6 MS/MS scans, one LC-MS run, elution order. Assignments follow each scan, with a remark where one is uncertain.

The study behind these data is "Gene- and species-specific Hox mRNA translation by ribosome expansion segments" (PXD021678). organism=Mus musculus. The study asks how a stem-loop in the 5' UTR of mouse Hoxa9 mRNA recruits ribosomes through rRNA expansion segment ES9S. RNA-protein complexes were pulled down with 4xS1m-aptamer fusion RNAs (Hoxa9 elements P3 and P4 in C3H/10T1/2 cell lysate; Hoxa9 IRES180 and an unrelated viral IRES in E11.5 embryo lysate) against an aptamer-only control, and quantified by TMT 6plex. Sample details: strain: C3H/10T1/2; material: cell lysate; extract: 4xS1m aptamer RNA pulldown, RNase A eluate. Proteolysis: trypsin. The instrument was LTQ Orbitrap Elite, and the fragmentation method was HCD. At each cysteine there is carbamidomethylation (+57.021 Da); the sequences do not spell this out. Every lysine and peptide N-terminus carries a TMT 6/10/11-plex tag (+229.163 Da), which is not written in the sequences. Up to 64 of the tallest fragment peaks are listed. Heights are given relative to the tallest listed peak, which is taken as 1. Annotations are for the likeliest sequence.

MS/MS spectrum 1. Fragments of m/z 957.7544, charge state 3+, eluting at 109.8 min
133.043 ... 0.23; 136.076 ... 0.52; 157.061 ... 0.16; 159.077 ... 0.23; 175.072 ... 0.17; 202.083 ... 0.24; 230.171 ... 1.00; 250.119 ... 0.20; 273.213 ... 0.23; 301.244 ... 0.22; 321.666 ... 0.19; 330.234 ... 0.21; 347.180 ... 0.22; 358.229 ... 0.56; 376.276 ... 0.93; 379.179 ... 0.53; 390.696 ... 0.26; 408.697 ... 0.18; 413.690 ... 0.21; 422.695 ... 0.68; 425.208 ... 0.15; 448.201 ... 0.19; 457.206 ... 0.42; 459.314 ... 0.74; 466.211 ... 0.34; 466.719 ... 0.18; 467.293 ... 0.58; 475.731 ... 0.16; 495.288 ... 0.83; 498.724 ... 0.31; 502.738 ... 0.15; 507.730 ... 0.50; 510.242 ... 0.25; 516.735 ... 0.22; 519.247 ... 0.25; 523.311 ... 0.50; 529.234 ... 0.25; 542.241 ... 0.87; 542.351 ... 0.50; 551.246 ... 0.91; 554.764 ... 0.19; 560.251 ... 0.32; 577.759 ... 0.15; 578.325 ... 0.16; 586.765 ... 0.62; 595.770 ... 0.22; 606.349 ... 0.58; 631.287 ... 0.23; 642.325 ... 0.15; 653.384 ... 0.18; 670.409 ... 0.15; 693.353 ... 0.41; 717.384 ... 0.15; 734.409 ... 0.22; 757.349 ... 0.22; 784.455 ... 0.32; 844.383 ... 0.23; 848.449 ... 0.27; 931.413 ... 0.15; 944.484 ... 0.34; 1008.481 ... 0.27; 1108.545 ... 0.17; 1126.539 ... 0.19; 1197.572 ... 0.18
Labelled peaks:
376.276 y(1) +K
358.229 b(1) +Q
495.288 b(2) +H
642.325 b(3) +M(+15.99)
321.666 b(3)(2+)
757.349 b(4) +D
379.179 b(4)(2+)
844.383 b(5) +S
422.695 b(5)(2+)
931.413 b(6) +S
466.211 b(6)(2+)
516.735 b(7)(2+) +T
560.251 b(8)(2+) +S
595.770 b(9)(2+) +A
631.287 b(10)(2+) +A
578.325 b(3)-CH4SO
693.353 b(4)-CH4SO
413.690 b(5)-H2O(2+)
457.206 b(6)-H2O(2+)
507.730 b(7)-H2O(2+)
551.246 b(8)-H2O(2+)
1126.539 b(9)-CH4SO
586.765 b(9)-H2O(2+)
1197.572 b(10)-CH4SO
330.234 a(1)
467.293 a(2)
157.061 int(SS-H2O)
159.077 int(SA)
175.072 int(SS)
202.083 int(SN)
133.043 imm. C(cam)
136.076 imm. Y
230.171 tag ion
Peptide call: QHM(+15.99)DSSTSAASSSNYCNQMM(+31.99)K, uncertain, 45%; else QHM(+15.99)DSSTSAASSSNYCNQM(+31.99)MK, uncertain, 45%
These differ only in where the modification sits.
Taxon: Bos taurus | Measured neutral mass: 2870.241 Da

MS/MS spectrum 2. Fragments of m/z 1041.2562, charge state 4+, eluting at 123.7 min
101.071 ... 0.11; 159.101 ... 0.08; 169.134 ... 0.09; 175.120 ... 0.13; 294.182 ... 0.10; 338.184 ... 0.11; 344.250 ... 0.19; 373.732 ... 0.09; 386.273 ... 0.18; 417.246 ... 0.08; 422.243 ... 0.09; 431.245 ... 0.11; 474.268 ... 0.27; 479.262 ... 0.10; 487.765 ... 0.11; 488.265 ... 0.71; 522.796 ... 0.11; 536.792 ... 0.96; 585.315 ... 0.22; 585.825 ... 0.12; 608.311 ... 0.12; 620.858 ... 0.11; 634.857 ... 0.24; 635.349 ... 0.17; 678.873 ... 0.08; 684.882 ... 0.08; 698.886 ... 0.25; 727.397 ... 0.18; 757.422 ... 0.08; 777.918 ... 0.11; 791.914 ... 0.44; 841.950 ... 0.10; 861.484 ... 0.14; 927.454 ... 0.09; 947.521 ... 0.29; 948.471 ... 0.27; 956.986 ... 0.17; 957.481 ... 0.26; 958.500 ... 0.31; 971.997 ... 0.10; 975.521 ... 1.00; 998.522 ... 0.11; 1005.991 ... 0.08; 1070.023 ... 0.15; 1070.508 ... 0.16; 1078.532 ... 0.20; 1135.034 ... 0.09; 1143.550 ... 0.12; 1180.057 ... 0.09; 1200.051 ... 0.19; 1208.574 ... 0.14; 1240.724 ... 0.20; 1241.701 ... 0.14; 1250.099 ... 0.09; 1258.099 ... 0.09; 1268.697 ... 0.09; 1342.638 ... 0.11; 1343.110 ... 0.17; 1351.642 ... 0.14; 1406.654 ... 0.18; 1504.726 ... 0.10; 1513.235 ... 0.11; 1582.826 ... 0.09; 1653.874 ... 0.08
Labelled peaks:
175.120 y(1) +R
338.184 y(2) +Y
386.273 b(1) +R
861.484 b(5)
431.245 b(5)(2+)
975.521 b(6) +N
488.265 b(6)(2+)
536.792 b(7)(2+) +P
585.315 b(8)(2+) +P
1268.697 b(9) +V
634.857 b(9)(2+)
698.886 b(10)(2+) +Q
727.397 b(11)(2+) +G
1582.826 b(12) +E
791.914 b(12)(2+)
757.422 b(4)-NH3
422.243 b(5)-H2O(2+)
958.500 b(6)-NH3
479.262 b(6)-H2O(2+)
294.182 int(PPV)
608.311 int(PPVQGE)
101.071 imm. Q
Peptide call: RPQYSNPPVQGEVMEGADNQGAGEQGRPVRQNM(+15.99)YR selected as M+1, uncertain, 55%; else RPQYSNPPVQGEVM(+15.99)EGADNQGAGEQGRPVRQNMYR selected as M+1, outside chance, 25%; else none of these, outside chance, 20%
These differ only in where the modification sits.
Measured neutral mass: 4160.996 Da (M+1 peak)

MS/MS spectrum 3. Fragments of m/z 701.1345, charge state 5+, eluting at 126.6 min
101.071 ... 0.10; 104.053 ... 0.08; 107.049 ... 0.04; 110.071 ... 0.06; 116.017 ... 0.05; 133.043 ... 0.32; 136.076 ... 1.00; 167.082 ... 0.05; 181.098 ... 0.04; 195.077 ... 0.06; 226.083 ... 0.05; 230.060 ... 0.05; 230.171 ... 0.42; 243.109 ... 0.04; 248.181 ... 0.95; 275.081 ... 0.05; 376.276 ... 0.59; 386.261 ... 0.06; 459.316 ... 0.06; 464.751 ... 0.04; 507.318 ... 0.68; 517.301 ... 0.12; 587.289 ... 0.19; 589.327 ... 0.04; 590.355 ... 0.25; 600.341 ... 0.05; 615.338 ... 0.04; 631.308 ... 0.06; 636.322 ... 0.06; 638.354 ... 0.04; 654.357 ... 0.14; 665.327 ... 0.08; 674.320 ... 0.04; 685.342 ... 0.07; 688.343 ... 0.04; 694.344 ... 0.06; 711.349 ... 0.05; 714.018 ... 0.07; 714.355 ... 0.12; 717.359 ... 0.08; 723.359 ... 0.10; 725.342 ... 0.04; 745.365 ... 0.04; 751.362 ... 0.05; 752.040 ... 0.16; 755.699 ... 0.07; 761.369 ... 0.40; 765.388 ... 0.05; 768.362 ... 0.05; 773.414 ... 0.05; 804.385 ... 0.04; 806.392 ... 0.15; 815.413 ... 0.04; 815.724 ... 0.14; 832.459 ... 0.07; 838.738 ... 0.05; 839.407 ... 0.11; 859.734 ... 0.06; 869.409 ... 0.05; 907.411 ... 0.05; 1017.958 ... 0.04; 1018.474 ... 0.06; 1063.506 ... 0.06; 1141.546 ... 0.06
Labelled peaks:
587.289 b(7)(2+)
674.320 b(9)(2+) +SS
768.362 b(11)(2+) +TS
839.407 b(13)(2+) +AA
773.414 b(4)-NH3
665.327 b(9)-H2O(2+)
1017.958 b(17)-H2O(2+)
101.071 imm. Q
104.053 imm. M
110.071 imm. H
133.043 imm. C(cam)
136.076 imm. Y
230.171 tag ion
Peptide call: FERQHMDSSTSAASSSNYCNQMMKSR selected as M+3, outside chance, 35%; else none of these, favoured, 65%
Measured neutral mass: 3500.636 Da (M+3 peak)

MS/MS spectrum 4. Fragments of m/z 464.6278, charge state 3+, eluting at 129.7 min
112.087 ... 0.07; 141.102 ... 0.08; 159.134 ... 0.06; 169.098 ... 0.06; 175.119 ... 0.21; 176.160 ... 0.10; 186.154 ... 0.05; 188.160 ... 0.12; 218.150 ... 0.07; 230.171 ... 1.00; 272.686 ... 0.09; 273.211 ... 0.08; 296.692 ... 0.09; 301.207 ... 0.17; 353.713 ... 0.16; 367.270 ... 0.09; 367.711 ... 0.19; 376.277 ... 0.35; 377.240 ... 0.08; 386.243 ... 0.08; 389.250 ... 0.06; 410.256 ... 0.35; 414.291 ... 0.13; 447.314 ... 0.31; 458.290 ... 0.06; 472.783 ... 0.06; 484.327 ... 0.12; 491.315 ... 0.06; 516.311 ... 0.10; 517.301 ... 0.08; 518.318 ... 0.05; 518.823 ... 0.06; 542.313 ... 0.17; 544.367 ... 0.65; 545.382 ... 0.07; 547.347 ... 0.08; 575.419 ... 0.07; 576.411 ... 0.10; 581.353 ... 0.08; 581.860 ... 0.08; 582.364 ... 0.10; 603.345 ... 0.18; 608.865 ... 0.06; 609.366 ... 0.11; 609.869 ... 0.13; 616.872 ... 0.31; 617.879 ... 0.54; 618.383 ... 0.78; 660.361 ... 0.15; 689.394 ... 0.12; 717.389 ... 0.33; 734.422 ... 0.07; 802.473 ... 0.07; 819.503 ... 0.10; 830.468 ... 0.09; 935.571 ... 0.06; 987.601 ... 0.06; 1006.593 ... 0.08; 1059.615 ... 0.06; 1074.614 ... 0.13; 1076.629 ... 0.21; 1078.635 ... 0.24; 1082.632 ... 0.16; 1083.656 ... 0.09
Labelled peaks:
376.277 y(1) +K
447.314 y(2) +A
544.367 y(3) +P
272.686 y(3)(2+)
386.243 y(5)(2+) +NL
377.240 b(1) +F
734.422 b(4) +RSN
367.711 b(4)(2+)
472.783 b(6)(2+) +LP
516.311 b(2)-NH3
603.345 b(3)-NH3
717.389 b(4)-NH3
830.468 b(5)-NH3
458.290 parent-H2O(3+)
112.087 imm. R-NH3
230.171 tag ion
Peptide call: FRSNLPAK selected as M+1, secure, 99%
Calculated mass: 1389.8498 Da | Taxon: Mus musculus | Measured neutral mass: 1390.862 Da (M+1 peak)

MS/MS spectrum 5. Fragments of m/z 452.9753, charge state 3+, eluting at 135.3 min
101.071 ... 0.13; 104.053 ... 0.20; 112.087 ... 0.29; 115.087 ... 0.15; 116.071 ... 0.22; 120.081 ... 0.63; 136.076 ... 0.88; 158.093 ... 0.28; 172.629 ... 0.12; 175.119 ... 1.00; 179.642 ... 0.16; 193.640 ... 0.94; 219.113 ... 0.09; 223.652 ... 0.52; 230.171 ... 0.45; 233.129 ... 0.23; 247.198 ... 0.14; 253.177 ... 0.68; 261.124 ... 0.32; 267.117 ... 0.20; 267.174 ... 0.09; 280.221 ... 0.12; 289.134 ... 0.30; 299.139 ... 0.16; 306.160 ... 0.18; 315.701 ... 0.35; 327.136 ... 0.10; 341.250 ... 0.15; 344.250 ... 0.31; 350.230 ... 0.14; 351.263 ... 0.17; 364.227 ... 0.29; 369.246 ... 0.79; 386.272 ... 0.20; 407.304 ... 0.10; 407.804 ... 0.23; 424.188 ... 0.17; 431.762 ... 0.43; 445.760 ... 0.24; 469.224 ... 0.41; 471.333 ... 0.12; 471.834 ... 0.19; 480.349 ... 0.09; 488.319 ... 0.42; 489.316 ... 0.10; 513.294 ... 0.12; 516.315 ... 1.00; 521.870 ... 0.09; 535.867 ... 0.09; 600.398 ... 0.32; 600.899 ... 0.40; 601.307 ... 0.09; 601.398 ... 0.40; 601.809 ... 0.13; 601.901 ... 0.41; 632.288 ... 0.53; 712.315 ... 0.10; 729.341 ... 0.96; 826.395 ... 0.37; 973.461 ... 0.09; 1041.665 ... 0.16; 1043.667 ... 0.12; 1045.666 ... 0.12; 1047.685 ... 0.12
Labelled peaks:
175.119 y(1) +R
407.304 b(3)(2+) +KLI
471.333 b(4)(2+) +Q
158.093 y(1)-NH3
101.071 imm. Q
112.087 imm. R-NH3
230.171 tag ion
Peptide call: KLIQQLR, outside chance, 30%; else none of these, favoured, 70%
Measured neutral mass: 1355.904 Da

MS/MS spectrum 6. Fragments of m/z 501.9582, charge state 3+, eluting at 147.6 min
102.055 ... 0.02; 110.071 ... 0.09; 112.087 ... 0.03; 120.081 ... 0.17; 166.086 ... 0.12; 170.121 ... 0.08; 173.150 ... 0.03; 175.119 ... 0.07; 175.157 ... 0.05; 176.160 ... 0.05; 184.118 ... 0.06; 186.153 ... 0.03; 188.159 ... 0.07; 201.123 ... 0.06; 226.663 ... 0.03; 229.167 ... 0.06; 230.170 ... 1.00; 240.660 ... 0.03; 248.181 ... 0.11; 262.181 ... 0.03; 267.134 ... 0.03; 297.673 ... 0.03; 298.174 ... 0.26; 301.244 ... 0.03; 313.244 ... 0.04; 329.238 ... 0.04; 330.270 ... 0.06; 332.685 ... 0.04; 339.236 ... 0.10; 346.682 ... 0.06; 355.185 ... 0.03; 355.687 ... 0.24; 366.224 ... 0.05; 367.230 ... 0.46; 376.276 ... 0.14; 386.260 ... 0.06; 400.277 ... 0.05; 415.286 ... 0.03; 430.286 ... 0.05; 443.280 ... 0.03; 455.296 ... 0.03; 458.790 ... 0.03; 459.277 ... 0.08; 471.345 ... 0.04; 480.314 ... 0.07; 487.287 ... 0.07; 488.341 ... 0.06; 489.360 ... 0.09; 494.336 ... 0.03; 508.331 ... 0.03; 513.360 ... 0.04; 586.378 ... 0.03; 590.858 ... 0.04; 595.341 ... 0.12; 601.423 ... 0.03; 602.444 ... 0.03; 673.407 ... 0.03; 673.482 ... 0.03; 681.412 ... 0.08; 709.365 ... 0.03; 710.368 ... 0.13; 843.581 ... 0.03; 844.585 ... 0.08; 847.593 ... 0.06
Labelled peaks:
166.086 y(1) +F
267.134 y(2) +T
681.412 y(4) +KG
367.230 b(1) +H
184.118 b(1)(2+)
480.314 b(2) +L
240.660 b(2)(2+)
595.341 b(3) +D
298.174 b(3)(2+)
710.368 b(4) +D
355.687 b(4)(2+)
590.858 b(6)(2+) +LK
346.682 b(4)-H2O(2+)
339.236 a(1)
586.378 int(DLK)
110.071 imm. H
120.081 imm. F
230.170 tag ion
Peptide call: HLDDLKGTF, secure, 99%
Calculated mass: 1502.8499 Da | Taxon: Bos taurus | Measured neutral mass: 1502.853 Da